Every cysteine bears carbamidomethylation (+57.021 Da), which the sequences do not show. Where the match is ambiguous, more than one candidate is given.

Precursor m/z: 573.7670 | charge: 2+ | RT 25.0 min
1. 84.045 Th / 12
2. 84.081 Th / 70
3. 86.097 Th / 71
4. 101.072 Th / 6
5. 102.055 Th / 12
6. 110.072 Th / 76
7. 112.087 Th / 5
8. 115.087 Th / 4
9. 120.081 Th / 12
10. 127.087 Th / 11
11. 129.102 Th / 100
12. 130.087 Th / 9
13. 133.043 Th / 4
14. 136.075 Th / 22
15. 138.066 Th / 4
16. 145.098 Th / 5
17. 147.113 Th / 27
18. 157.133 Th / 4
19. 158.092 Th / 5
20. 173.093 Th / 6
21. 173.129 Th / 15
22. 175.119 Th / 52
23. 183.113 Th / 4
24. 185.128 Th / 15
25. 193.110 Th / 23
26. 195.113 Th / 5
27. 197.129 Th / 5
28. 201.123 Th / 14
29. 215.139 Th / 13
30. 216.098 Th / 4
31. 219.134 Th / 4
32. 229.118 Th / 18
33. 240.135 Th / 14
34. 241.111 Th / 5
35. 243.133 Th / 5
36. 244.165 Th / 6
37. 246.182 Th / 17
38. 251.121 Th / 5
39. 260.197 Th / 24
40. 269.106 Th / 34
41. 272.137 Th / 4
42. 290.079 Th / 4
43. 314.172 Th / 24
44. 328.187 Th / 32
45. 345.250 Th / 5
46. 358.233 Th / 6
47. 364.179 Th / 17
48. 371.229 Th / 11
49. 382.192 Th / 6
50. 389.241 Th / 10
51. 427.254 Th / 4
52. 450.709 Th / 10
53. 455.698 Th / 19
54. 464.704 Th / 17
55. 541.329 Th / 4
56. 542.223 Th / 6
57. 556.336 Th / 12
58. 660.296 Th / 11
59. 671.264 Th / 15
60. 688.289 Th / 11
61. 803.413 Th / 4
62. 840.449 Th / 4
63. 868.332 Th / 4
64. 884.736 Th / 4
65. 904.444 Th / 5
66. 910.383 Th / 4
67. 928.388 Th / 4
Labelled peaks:
- y2, 219.134
- b2, 269.106
- b3, 382.192
- b4, 542.223
- b5, 671.264
- b7, 928.388
- b7++, 464.704
- y2-H2O, 201.123
- b3-H2O, 364.179
- b7-H2O, 910.383
- b7-H2O++, 455.698
- a2, 241.111
- int KEI, 371.229
- Imm-E-H2O, 84.045
- Imm-K-NH3, 84.081
- Imm-L/I, 86.097
- Imm-E, 102.055
- Imm-H, 110.072
- Imm-C(cam), 133.043
Candidate sequences:
- HMLCEKEIS 95%
Modified residues: only the fixed ones; Formula: C47H79N13O16S2; Theoretical neutral mass: 1145.5209 Da; Precursor mass error: -1.3 ppm

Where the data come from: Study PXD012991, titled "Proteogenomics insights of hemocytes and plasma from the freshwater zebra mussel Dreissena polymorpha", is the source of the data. The biological source of the sample is Dreissena polymorpha. The proteins underwent trypsin digestion. Spectrometer: Q Exactive.